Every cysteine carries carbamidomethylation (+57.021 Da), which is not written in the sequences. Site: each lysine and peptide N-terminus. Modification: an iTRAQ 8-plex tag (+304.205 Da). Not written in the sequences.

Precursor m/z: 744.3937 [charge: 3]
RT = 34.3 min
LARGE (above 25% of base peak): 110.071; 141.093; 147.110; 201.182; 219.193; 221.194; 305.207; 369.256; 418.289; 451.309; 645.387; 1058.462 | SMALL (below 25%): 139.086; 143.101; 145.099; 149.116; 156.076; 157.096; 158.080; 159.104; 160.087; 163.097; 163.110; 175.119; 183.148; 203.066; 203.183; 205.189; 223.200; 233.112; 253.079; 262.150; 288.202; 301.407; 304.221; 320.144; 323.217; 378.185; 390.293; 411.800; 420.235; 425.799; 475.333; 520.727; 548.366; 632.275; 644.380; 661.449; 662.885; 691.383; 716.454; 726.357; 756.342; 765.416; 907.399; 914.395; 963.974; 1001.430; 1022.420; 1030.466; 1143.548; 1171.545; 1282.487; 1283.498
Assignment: KLVMEDCNLEESR
Confidence: fairly high, 90%
Mods: only the fixed ones
Chemical formula: C79[13C]14H159N25[15N]2O31S2
Calculated monoisotopic mass: 2230.1547 Da
Matched intensity: 14%
Bonds covered: 7 of 12
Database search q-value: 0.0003
Source protein: Polypeptide N-acetylgalactosaminyltransferase (C7M84_001616, A0A423TT65)
Position in protein: 506-518
Species: Penaeus vannamei
Precursor neutral mass: 2230.159 Da
Order not fixed by the main ion series: M4-E5, C7-E11
Marked peaks: 369.256 -> b1²⁺, 425.799 -> b2²⁺, 475.333 -> b3²⁺, 175.119 -> y1, 262.150 -> y2, 907.399 -> y7, 1283.498 -> y10 isotope, 1282.487 -> y10, 1022.420 -> y8, 662.885 -> b6²⁺

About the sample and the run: In terms of species, the sample is from Penaeus vannamei. Conditions of this sample: material: hepatopancreas; treatment: white spot syndrome virus infection; time: 12 h post infection. enzyme=trypsin. The data come from Q Exactive HF.